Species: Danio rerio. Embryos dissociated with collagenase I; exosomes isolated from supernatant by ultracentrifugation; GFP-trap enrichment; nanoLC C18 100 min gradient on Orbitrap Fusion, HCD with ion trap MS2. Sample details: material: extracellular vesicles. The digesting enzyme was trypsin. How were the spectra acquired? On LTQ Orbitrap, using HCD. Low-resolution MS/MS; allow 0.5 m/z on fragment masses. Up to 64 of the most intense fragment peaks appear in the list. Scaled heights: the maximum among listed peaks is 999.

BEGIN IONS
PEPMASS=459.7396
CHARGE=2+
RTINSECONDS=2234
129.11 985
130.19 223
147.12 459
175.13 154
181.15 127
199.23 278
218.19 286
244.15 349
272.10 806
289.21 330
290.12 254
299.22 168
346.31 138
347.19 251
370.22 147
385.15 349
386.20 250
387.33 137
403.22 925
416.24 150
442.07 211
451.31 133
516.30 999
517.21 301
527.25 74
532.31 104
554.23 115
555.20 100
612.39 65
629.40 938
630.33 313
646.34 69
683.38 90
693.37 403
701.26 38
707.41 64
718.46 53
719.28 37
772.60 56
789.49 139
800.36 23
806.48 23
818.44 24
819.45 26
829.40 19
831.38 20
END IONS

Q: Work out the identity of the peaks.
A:
129.11: y1-H2O
147.12: y1
218.19: y2
272.10: b2-H2O
289.21: y3
290.12: b2
385.15: b3-H2O
403.22: y4 or b3
516.30: y5
517.21: y5 isotope
629.40: y6
683.38: b6-H2O
701.26: b6
789.49: y7

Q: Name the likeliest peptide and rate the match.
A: EC(+57.02)LLNAAK
Confidence: secure
Not ruled out: none

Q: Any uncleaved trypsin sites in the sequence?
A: The peptide contains none.